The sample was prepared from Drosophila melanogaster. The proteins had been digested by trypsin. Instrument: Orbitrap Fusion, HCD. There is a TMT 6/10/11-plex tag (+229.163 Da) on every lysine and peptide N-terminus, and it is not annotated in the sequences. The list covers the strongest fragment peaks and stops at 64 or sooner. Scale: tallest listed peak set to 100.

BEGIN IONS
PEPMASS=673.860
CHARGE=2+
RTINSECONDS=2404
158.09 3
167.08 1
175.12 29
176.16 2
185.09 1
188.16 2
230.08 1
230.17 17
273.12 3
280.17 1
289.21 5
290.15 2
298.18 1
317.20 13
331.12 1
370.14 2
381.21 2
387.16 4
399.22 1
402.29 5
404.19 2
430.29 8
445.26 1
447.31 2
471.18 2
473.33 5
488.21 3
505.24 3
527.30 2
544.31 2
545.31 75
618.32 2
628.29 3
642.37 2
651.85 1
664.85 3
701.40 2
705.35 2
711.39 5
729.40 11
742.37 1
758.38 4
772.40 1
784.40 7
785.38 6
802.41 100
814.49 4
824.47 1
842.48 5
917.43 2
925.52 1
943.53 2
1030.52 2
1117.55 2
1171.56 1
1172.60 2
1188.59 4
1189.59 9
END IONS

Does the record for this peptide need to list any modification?
None.

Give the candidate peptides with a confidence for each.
{"SLDPSLTNDR": "very strong"}

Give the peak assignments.
158.09 -> y1-NH3+ | 167.08 -> int PS-H2O | 175.12 -> y1+ | 185.09 -> int PS | 230.08 -> int ND | 230.17 -> intact tag | 273.12 -> y2-NH3+ | 280.17 -> int PSL-H2O | 289.21 -> a1+ | 290.15 -> y2+ | 298.18 -> int PSL | 317.20 -> b1+ | 331.12 -> int TND | 387.16 -> y3-NH3+ | 399.22 -> int PSLT | 402.29 -> a2+ | 404.19 -> y3+ | 430.29 -> b2+ | 488.21 -> y4-NH3+ | 505.24 -> y4+ | 527.30 -> b3-H2O+ | 545.31 -> b3+ | 618.32 -> y5+ | 628.29 -> int PSLTND | 642.37 -> b4+ | 664.85 -> precursor-H2O++ | 701.40 -> a5+ | 705.35 -> y6+ | 711.39 -> b5-H2O+ | 729.40 -> b5+ | 784.40 -> y7-H2O+ | 785.38 -> y7-NH3+ | 802.41 -> y7+ | 814.49 -> a6+ | 824.47 -> b6-H2O+ | 842.48 -> b6+ | 917.43 -> y8+ | 925.52 -> b7-H2O+ | 943.53 -> b7+ | 1030.52 -> y9+ | 1172.60 -> b9+

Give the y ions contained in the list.
y1, y2, y3, y4, y5, y6, y7, y8 and y9.

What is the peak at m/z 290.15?
The ion y2+ gives the peak at m/z 290.15; it corresponds to the last 2 residues (DR), charge 1+.

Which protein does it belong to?
Chitinase-like protein Idgf5 (Idgf5, Q8T0R7), residues 79 to 88; number of other genes with the same peptide: 1.

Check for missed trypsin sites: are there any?
No site was missed.